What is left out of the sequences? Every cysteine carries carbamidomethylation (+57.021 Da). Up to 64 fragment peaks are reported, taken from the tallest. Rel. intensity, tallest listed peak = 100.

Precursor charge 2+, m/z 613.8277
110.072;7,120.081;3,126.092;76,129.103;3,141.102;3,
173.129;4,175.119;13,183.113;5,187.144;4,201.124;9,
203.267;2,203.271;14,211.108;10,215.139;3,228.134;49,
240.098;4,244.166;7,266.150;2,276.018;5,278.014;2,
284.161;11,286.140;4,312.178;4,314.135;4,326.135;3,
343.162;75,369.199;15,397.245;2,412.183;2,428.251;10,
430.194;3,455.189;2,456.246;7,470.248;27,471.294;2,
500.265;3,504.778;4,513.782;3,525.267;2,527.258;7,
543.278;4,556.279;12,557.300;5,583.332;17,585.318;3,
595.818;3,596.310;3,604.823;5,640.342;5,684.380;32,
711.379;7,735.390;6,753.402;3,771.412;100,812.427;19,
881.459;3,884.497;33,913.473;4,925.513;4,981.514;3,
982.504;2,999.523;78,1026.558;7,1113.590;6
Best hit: (ac)-GKDISTITGHR
Estimated confidence: 98%
Modifications: acetylation on the N-terminus
Molecular formula: C51H87N17O18
Mass error: -0.5 ppm
Explained intensity: 68%
Backbone bonds with an ion: 9 of 10
From protein: Remodeling and spacing factor 1 (RSF1, Q96T23)
Position in protein: 1049-1059
Order taken from the database: G1-K2
Peak labels: 175.119: y1; 312.178: y2; 369.199: y3; 470.248: y4; 583.332: y5; 684.380: y6; 771.412: y7; 884.497: y8; 999.523: y9; 500.265: y9++; 228.134: b2; 343.162: b3; 456.246: b4; 543.278: b5; 753.402: y7-H2O; 981.514: y9-H2O; 982.504: y9-NH3; 211.108: b2-NH3; 326.135: b3-NH3; 525.267: b5-H2O; 428.251: a4; 604.823: precursor-H2O++; 173.129: int IS-CO; 183.113: int IS-H2O; 187.144: int TI-CO; 201.124: int IS; 215.139: int TI; 110.072: Imm-H

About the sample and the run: Taxonomy: Homo sapiens. Sample conditions: strain: U2OS; material: cells; method: Q Exactive HF; fraction: F2. Proteins were proteolysed with trypsin. Precursor fragmentation: HCD.